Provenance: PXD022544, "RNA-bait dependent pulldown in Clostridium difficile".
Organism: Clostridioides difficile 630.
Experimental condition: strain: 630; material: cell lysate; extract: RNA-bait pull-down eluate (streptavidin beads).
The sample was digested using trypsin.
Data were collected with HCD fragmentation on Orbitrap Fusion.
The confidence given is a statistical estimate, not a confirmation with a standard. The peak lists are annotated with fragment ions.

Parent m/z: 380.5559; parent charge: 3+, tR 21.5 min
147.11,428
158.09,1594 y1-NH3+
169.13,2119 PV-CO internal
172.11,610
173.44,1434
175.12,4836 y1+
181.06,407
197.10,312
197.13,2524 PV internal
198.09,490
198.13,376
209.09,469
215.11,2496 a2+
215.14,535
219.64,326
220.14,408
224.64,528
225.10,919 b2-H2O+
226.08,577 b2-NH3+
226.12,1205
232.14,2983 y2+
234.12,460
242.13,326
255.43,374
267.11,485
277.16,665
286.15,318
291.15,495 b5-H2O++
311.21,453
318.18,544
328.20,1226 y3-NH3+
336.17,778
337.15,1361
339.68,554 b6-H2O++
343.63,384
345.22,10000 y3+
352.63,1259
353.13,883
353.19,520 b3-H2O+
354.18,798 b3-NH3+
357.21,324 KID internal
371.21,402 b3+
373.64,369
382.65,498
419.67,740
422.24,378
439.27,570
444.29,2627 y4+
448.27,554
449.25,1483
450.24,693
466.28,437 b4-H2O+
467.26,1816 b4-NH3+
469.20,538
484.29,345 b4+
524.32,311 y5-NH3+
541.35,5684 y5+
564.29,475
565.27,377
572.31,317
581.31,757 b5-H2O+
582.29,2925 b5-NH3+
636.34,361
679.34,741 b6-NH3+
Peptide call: QNKIDPVIGR (99%)
Backbone bonds with an ion: 7 of 9